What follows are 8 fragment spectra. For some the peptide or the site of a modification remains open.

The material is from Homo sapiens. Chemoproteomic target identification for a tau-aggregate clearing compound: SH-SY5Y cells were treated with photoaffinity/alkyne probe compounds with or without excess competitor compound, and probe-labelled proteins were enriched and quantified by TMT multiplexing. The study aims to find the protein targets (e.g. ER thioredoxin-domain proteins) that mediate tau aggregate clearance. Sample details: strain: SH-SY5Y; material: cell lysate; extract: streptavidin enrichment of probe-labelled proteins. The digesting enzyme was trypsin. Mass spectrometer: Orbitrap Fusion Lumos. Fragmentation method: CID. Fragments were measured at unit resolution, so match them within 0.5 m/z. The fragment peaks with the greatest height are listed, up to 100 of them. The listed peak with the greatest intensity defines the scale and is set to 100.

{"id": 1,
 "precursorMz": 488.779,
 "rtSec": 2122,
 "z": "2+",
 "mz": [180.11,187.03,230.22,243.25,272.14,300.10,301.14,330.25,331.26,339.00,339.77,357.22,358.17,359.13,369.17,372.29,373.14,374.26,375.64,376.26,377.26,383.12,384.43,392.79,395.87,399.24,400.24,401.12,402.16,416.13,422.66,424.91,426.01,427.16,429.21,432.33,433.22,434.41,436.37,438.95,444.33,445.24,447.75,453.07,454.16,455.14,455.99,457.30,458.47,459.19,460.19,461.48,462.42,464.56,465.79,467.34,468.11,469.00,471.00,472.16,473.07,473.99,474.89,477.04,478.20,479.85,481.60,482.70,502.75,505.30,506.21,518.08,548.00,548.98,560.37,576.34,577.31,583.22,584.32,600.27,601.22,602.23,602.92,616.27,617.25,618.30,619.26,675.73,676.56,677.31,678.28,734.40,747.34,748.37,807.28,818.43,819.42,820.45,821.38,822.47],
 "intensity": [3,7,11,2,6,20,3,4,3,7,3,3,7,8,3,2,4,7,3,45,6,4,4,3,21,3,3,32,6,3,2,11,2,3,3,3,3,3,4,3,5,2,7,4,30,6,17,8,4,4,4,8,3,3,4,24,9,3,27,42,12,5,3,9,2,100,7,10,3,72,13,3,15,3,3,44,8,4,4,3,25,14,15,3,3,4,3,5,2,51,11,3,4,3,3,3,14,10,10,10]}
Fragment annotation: y1 = 376.26, y2 = 505.30, y3 = 576.34, y4 = 677.31, y5++ = 395.87, b2 = 187.03, b3 = 300.10, b4 = 401.12, b5 = 472.16, b6 = 601.22, y1-H2O = 358.17, b4-H2O = 383.12, b5-H2O = 454.16, b6-H2O = 583.22, a3 = 272.14, precursor-H2O++ = 479.85, y1 isotope = 377.26, b4 isotope = 402.16, b5-H2O isotope = 455.14, b5 isotope = 473.07, y2 isotope = 506.21, y3 isotope = 577.31, y4 isotope = 678.28
First choice: DALTAEK(+229.16)
Chance of being right: 95%
Calculated mass: 975.5440 Da

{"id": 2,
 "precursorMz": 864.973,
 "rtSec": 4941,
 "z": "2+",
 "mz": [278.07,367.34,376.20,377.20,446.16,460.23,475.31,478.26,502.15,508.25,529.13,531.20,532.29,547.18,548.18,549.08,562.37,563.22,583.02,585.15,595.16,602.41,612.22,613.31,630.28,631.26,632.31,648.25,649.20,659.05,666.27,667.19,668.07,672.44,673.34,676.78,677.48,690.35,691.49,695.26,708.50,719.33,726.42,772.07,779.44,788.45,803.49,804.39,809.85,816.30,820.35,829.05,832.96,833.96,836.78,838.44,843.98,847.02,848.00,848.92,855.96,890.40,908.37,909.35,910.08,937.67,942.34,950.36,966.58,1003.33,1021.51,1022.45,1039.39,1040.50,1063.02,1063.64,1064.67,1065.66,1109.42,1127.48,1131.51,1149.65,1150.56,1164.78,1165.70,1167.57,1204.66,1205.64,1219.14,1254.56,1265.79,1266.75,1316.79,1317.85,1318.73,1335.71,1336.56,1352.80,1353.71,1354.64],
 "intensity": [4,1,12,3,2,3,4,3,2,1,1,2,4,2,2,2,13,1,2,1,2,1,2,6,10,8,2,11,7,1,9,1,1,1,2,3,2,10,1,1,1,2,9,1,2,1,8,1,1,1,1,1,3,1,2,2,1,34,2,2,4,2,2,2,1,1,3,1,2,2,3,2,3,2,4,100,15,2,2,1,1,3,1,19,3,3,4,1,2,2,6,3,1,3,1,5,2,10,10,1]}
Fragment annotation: y1 = 376.20, y2 = 475.31, y3 = 562.37, y4 = 690.35, y5 = 803.49, y6 = 966.58, y7 = 1063.64, y7++ = 532.29, y8 = 1164.78, y9 = 1265.79, y10 = 1352.80, y10++ = 676.78, y11++ = 726.42, b2 = 278.07, b3 = 377.20, b6 = 666.27, b9 = 1039.39, b10 = 1167.57, b11 = 1254.56, b5-NH3 = 548.18, b6-H2O = 648.25, b8-NH3 = 909.35, b9-H2O = 1021.51, b10-H2O = 1149.65, precursor-H2O++ = 855.96, y3 isotope = 563.22, b6 isotope = 667.19, y4 isotope = 691.49, y5 isotope = 804.39, b9 isotope = 1040.50, y7 isotope = 1064.67, y8 isotope = 1165.70, y9 isotope = 1266.75
First choice: YNVSTTPYLQSVK(+229.16)
Chance of being right: 99%
Calculated mass: 1727.9297 Da

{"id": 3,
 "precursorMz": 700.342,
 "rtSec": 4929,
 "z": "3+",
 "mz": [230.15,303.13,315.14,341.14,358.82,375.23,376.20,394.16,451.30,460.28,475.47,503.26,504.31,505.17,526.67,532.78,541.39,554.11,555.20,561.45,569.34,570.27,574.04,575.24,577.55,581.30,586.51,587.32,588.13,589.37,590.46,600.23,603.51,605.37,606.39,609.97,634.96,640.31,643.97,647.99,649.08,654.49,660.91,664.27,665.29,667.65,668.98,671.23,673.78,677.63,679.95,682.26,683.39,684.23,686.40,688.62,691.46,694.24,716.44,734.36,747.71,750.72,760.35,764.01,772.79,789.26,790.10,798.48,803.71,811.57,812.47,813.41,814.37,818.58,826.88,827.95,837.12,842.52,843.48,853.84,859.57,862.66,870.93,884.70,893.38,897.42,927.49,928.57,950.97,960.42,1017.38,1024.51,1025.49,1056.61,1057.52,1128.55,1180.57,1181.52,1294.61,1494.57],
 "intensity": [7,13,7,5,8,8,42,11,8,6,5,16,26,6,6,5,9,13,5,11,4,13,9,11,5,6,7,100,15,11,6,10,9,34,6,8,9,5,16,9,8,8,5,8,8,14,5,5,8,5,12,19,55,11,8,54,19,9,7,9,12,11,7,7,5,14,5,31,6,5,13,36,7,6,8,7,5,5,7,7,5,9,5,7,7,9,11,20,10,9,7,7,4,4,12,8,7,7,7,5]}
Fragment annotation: y1 = 376.20, y2 = 504.31, y3 = 605.37, y3++ = 303.13, y4 = 734.36, y6++ = 460.28, y8++ = 570.27, y9++ = 643.97, y11++ = 772.79, y12++ = 837.12, y13++ = 893.38, b7 = 813.41, b8 = 960.42, b9 = 1017.38, b10 = 1180.57, b11 = 1294.61, b11++ = 647.99, b12++ = 683.39, b13 = 1494.57, b13++ = 747.71, b14++ = 798.48, b15++ = 862.66, y3-H2O = 587.32, y4-H2O = 716.44, y8-H2O++ = 561.45, y9-H2O++ = 634.96, b14-H2O++ = 789.26, y2 isotope = 505.17, y3-H2O isotope = 588.13, y3 isotope = 606.39, b7 isotope = 814.37, b10 isotope = 1181.52
First choice: SPELQEEFGYNAETQK(+229.16)
Chance of being right: 99%
Calculated mass: 2098.0058 Da

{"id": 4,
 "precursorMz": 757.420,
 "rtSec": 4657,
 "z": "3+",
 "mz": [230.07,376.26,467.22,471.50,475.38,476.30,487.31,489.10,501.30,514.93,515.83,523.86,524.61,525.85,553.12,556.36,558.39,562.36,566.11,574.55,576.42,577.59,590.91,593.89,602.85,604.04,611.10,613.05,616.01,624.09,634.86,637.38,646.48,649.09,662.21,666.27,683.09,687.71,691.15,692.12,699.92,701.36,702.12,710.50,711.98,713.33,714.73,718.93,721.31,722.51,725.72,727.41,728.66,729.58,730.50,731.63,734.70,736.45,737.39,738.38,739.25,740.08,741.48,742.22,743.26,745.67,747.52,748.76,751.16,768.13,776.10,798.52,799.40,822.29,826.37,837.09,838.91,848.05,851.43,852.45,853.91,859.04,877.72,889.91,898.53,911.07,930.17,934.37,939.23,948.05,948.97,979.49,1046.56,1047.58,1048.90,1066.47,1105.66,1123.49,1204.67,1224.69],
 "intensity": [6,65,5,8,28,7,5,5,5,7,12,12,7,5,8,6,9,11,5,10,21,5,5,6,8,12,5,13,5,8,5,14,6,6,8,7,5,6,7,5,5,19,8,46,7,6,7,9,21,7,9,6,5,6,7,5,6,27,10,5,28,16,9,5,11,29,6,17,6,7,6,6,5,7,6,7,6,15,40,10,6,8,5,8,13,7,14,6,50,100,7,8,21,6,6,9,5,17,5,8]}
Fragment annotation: y1 = 376.26, y2 = 475.38, y3 = 576.42, y4 = 736.45, y5 = 851.43, y6 = 979.49, y7 = 1066.47, y8 = 1123.49, y8++ = 562.36, y9 = 1224.69, y9++ = 613.05, y10++ = 662.21, y11++ = 718.93, b2 = 471.50, b7 = 1046.56, b7++ = 523.86, b8++ = 574.55, b9 = 1204.67, b9++ = 602.85, b10++ = 646.48, b11++ = 710.50, b13++ = 848.05, b14++ = 898.53, b15++ = 948.05, y3-H2O = 558.39, y9-H2O++ = 604.04, b10-H2O++ = 637.38, b11-H2O++ = 701.36, b15-H2O++ = 939.23, y2 isotope = 476.30, y3 isotope = 577.59, y4 isotope = 737.39, y5 isotope = 852.45, b7 isotope = 1047.58
First choice: LK(+229.16)ESFLVTGSQDC(+57.02)TVK(+229.16)
Chance of being right: 99%
Calculated mass: 2269.2394 Da

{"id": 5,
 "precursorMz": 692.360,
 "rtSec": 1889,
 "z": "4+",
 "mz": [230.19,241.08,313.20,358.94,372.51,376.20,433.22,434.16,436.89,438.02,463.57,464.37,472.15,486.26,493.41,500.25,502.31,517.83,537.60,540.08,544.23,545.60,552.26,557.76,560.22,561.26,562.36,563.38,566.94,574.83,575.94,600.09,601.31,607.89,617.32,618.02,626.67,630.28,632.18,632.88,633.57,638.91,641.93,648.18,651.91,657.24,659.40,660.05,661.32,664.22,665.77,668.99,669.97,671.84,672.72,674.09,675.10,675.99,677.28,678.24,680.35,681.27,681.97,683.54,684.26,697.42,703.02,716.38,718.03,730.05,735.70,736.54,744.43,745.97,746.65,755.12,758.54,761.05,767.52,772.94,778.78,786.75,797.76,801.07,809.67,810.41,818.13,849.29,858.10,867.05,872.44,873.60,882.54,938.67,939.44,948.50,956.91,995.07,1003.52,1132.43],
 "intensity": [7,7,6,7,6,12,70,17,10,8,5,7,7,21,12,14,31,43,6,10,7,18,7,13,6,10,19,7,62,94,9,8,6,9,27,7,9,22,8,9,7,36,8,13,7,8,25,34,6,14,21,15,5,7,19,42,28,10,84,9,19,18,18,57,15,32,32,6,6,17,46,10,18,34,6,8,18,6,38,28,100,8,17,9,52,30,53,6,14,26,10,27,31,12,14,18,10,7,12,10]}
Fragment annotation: y1 = 376.20, y2 = 433.22, y3 = 562.36, y4 = 677.28, y5++ = 517.83, y6++ = 574.83, y7++ = 638.91, y8++ = 703.02, y9++ = 767.52, y10++ = 818.13, y11++ = 882.54, b2 = 486.26, b4 = 744.43, b5 = 872.44, b5++ = 436.89, b6 = 1003.52, b6++ = 502.31, b7++ = 566.94, b8++ = 617.32, b9++ = 681.97, b10++ = 745.97, b12++ = 867.05, b13+++ = 697.42, b14+++ = 735.70, b15+++ = 778.78, y3-H2O = 544.23, y4-H2O = 659.40, b11-H2O++ = 801.07, b12-H2O++ = 858.10, a4 = 716.38, y2 isotope = 434.16, y3 isotope = 563.38, y4 isotope = 678.24
First choice: K(+229.16)QEEQMETEQQNK(+229.16)DEGK(+229.16)
Chance of being right: 98%
Calculated mass: 2765.4110 Da

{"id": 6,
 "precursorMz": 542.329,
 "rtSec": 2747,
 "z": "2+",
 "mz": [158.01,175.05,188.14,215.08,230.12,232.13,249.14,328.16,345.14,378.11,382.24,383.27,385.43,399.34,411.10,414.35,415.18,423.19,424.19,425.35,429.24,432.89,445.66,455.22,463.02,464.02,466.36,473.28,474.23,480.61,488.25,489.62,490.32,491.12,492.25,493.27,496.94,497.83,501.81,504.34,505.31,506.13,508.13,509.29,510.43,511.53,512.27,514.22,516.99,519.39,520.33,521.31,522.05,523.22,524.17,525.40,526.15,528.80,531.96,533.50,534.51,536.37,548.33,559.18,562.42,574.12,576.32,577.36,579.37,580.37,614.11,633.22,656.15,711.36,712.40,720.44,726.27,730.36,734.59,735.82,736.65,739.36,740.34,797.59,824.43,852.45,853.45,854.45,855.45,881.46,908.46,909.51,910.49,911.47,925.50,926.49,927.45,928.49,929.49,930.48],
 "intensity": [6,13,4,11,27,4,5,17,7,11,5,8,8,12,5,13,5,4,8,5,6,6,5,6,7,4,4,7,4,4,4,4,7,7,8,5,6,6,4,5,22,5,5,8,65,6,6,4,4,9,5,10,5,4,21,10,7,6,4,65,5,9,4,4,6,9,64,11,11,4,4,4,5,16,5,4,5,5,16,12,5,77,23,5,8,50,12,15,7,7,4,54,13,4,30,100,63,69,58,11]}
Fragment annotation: y1 = 175.05, y2 = 232.13, y3 = 345.14, y5 = 579.37, y6 = 726.27, b2 = 505.31, b3 = 576.32, b4 = 739.36, b5 = 852.45, b6 = 909.51, y1-NH3 = 158.01, y2-NH3 = 215.08, y3-NH3 = 328.16, b2-NH3 = 488.25, a3 = 548.33, a4 = 711.36, a5 = 824.43, precursor-H2O++ = 533.50, b2 isotope = 506.13, b3 isotope = 577.36, y5 isotope = 580.37, b4 isotope = 740.34, b5 isotope = 853.45, b6 isotope = 910.49
First choice: K(+229.16)FAYLGR
Chance of being right: 80%

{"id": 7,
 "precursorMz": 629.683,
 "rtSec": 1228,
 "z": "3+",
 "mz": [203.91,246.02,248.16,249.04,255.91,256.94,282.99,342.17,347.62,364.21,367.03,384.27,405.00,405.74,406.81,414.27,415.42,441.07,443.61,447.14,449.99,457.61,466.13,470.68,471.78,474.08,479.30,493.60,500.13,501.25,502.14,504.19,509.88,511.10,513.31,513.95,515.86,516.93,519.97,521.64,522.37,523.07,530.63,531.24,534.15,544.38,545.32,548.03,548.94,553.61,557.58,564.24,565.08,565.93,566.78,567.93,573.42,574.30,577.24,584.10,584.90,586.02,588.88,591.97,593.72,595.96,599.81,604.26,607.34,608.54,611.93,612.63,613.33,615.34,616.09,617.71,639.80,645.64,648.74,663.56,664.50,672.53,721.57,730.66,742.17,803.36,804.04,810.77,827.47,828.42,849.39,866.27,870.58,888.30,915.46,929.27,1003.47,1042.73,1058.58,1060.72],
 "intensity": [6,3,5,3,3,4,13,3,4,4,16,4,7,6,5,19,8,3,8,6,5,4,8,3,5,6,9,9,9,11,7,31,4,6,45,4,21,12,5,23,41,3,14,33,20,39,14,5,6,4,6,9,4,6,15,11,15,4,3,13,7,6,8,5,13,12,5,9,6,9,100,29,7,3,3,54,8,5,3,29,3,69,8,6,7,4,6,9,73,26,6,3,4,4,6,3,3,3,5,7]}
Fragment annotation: y3 = 544.38, y4 = 615.34, y6 = 827.47, y6++ = 414.27, y8++ = 501.25, y9 = 1058.58, y10++ = 573.42, b10++ = 531.24, b13++ = 672.53, b13-H2O++ = 663.56, y3 isotope = 545.32, y6 isotope = 828.42
First choice: K(+229.16)GAANASGSSPDAPAK(+229.16)
Chance of being right: 98%
Calculated mass: 1886.0263 Da

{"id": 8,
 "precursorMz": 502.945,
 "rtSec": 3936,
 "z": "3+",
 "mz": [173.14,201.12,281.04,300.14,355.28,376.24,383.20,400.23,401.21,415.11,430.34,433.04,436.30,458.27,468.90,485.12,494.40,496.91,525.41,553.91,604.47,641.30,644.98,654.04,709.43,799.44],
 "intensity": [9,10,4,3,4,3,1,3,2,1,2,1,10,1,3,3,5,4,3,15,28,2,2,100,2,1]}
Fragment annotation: y1 = 376.24, y5++ = 468.90, y6++ = 525.41, y7++ = 553.91, y8++ = 604.47, y9++ = 654.04, y9+++ = 436.30, b2 = 201.12, b3 = 300.14, b5 = 458.27, a2 = 173.14, precursor-H2O+++ = 496.91
First choice: TVVTGIEM(+15.99)FHK(+229.16)
Chance of being right: 99%
Calculated mass: 1505.8115 Da